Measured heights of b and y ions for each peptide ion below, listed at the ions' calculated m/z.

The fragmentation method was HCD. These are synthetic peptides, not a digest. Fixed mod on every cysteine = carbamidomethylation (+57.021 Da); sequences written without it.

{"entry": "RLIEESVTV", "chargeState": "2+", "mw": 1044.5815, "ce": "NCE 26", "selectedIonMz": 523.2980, "mz": [827.46, 219.13, 464.76, 728.39, 928.51, 118.09, 641.36, 405.23, 512.32, 364.70, 383.28], "rel": [100, 72, 25, 24, 22, 13, 8, 6, 3, 2, 2], "label": ["b_7", "y_2", "b_8 2+", "b_6", "b_8", "y_1", "b_5", "y_4", "b_4", "b_6 2+", "b_3"]}

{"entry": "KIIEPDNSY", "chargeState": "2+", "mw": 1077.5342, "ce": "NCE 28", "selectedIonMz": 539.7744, "mz": [182.08, 595.24, 484.31, 269.11, 897.47, 810.44, 355.27, 696.39, 449.24, 242.19, 724.28, 383.16, 581.37, 498.18, 405.72, 837.36, 348.70], "rel": [100, 86, 79, 58, 57, 56, 46, 30, 18, 11, 11, 5, 4, 3, 3, 1, 1], "label": ["y_1", "y_5", "b_4", "y_2", "b_8", "b_7", "b_3", "b_6", "b_8 2+", "b_2", "y_6", "y_3", "b_5", "y_4", "b_7 2+", "y_7", "b_6 2+"]}

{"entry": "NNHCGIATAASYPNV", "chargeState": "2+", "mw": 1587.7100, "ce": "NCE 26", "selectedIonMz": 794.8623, "mz": [329.18, 1260.54, 1010.45, 1097.48, 492.25, 696.29, 767.33, 939.41, 232.13, 868.37, 526.18, 470.21, 721.35, 549.24, 583.20, 505.73, 366.15, 579.28, 630.77, 650.31, 893.44], "rel": [100, 25, 14, 12, 9, 7, 7, 7, 7, 5, 3, 2, 2, 2, 1, 1, 1, 1, 1, 1, 1], "label": ["y_3", "b_12", "b_10", "b_11", "y_4", "b_6", "b_7", "b_9", "y_2", "b_8", "b_4", "b_9 2+", "y_7", "b_11 2+", "b_5", "b_10 2+", "b_3", "y_5", "b_12 2+", "y_6", "y_9"]}